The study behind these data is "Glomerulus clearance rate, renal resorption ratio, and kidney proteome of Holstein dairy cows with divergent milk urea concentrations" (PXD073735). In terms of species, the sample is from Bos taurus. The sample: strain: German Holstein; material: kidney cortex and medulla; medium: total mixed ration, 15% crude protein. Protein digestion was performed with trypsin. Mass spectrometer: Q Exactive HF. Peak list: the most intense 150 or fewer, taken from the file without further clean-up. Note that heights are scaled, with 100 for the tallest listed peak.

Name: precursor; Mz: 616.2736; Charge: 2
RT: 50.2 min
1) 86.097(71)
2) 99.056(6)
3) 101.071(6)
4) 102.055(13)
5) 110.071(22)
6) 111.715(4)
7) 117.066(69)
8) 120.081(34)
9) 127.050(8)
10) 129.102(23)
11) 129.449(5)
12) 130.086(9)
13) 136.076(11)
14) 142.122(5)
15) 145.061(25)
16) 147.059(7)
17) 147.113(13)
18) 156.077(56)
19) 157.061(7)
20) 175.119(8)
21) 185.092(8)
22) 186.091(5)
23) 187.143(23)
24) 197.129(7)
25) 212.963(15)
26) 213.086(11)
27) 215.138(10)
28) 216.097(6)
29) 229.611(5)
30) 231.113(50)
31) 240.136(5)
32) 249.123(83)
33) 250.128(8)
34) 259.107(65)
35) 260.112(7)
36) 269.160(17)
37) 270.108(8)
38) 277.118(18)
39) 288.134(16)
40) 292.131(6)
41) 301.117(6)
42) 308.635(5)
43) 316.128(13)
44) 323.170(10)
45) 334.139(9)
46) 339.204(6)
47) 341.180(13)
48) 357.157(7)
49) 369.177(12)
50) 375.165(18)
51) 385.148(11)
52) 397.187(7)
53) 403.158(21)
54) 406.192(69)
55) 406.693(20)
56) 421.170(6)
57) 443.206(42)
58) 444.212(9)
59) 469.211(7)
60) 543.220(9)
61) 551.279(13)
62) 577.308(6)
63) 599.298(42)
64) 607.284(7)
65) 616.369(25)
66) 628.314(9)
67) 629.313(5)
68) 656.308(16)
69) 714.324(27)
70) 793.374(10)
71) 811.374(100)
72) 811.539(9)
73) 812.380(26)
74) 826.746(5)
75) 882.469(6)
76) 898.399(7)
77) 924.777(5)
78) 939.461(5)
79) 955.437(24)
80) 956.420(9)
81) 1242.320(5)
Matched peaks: y1 156.077, y2 269.160, y3 443.206, y5 599.298, y6 714.324, y7 811.374, y7 2+ 406.192, y8 898.399, y9 955.437, b2 277.118, b3 334.139, b4 421.170, y7-H2O 793.374, y7-H2O 2+ 397.187, y9-H2O 2+ 469.211, b2-H2O 259.107, b3-H2O 316.128, b4-H2O 403.158, a1 102.055, a2 249.123, internal GS-CO 117.066, internal GS-H2O 127.050, internal GS 145.061, internal SP 185.092, internal PD 213.086, internal PDG 270.108, internal FGS 292.131, internal PDGV 369.177, internal PDGVC[Propionamide] 543.220, internal PDGVC[Propionamide]L 656.308, imm(L/I) 86.097, imm(H) 110.071, imm(F) 120.081, a2 iso1 250.128, b2-H2O iso1 260.112, y7 2+ iso1 406.693, y3 iso1 444.212, y7 iso1 812.380
Plausible peptides:
#1 EFGSPDGVC[Propionamide]LH [0.99]
Formula: C53H78N14O18S; Theoretical neutral mass: 1230.5339 Da; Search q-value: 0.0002; From protein: Hemopexin (HPX, Q3SZV7); Species: Bos taurus; Measured neutral mass: 1230.533 Da; Termini: one end was not made by the enzyme